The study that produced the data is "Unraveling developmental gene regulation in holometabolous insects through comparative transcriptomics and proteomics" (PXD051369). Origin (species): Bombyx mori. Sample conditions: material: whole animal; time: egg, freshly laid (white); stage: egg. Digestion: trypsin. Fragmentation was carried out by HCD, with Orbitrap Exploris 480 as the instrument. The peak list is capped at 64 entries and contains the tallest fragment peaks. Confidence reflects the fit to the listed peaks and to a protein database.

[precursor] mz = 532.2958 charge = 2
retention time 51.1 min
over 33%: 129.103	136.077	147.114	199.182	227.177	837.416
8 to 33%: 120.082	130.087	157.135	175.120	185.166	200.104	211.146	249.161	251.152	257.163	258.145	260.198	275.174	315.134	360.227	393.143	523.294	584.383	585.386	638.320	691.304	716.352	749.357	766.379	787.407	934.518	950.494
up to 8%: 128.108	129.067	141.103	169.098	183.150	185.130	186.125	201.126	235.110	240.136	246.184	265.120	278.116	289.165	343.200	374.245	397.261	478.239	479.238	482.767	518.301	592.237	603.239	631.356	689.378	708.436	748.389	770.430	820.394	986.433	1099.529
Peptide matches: {"ILAQDYNVK": "99%"}
PTMs: none; Molecular formula: C48H78N12O15; Mass error: +5.7 ppm; Explained intensity: 63%; Stretches of unproven order: none
Peaks accounted for: 147.114 -> y1+ +K, 246.184 -> y2+ +V, 360.227 -> y3+ +N, 523.294 -> y4+ +Y, 638.320 -> y5+ +D, 766.379 -> y6+ +Q, 837.416 -> y7+ +A, 950.494 -> y8+ +L, 227.177 -> b2+ +IL, 129.103 -> y1-H2O+, 130.087 -> y1-NH3+, 343.200 -> y3-NH3+, 749.357 -> y6-NH3+, 820.394 -> y7-NH3+, 199.182 -> a2+, 157.135 -> int(LA-CO), 185.130 -> int(LA), 200.104 -> int(AQ), 278.116 -> int(YN), 315.134 -> int(AQD), 393.143 -> int(DYN), 136.077 -> imm(Y)